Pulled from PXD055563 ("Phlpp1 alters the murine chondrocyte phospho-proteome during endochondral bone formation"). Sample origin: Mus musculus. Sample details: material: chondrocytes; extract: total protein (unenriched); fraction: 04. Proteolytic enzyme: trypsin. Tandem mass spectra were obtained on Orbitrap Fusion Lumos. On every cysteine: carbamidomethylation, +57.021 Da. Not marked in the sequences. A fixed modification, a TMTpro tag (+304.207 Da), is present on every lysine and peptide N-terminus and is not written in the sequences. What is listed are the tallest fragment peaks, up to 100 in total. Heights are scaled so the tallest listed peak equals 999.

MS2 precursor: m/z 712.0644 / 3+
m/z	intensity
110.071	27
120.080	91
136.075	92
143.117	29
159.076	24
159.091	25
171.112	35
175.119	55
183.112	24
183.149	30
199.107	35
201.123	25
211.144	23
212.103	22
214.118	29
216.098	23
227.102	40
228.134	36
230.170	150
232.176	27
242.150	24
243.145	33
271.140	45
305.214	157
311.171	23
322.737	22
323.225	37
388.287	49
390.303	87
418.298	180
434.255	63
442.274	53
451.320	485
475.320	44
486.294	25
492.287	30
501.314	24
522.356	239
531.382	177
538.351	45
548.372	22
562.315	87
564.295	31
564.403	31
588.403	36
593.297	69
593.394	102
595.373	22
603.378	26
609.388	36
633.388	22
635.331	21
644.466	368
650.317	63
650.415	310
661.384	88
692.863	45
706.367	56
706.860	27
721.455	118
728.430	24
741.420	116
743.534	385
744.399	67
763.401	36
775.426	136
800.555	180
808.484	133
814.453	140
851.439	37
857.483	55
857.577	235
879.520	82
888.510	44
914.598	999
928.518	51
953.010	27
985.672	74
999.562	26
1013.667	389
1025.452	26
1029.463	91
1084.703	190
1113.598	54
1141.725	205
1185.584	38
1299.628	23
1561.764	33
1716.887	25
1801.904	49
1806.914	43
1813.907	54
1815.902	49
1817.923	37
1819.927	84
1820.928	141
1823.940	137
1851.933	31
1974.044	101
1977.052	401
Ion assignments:
305.214  intact tag
390.303  a1
418.298  b1
451.320  y1
475.320  b2
538.351  y2
609.388  y3
1185.584  b9
1299.628  b10
1716.887  y14
Best hit: IGNTGGMLDNILASK, carrying a sodium ion in place of a proton (+21.982 Da) at an undetermined site [0.40]
Measured neutral mass: 2133.171 Da